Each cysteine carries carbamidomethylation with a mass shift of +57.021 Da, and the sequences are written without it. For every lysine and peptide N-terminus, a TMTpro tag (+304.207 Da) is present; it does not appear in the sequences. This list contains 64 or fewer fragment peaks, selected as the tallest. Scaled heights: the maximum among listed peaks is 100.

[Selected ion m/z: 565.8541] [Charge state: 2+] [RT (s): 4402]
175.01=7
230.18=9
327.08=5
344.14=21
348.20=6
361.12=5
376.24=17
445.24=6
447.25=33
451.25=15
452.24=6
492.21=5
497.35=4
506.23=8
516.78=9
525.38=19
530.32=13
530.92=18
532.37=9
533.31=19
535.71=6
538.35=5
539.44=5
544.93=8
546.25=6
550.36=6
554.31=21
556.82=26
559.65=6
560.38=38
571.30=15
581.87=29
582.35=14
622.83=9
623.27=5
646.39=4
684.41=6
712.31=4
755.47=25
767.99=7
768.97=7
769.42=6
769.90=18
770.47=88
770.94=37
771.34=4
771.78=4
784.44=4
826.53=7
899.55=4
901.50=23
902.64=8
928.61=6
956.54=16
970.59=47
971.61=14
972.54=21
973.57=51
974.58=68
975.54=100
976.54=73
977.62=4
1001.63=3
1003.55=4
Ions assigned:
175.01,y1 +R
361.12,y2 +W
571.30,y4 +PI
684.41,y5 +I
755.47,y6 +A
376.24,b1 +A
447.25,b2 +A
560.38,b3 +I
770.47,b5 +PI
956.54,b6 +W
344.14,y2-17
554.31,y4-17
348.20,a1
532.37,a3
928.61,a6
556.82,p-18^2+
Call: AAIPIWR
Confidence: secure
Other contenders: nothing close
Mods: only the fixed ones | Chemical formula: C48[13C]7H88N12[15N]2O11 | Theoretical neutral mass: 1129.6933 Da | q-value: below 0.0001 | Protein match: ABC-type Fe3+-hydroxamate transport system, periplasmic component (KY5_1417c, A0A291Q4L5) | Species: Streptomyces formicae | Precursor neutral mass: 1129.694 Da | Stretches of unproven order: P4-I5

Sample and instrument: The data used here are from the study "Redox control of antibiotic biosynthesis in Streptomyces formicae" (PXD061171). Organism of origin: Streptomyces formicae. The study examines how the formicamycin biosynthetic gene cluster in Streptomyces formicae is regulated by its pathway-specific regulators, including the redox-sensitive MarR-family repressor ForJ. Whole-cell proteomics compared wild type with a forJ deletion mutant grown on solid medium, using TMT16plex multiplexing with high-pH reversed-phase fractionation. Sample details: material: whole-cell biomass; medium: SFM agar; time: 5 days growth. The proteins underwent trypsin digestion. How were the spectra acquired? On Orbitrap Eclipse, using CID. Expect fragment mass errors of up to 0.5 m/z.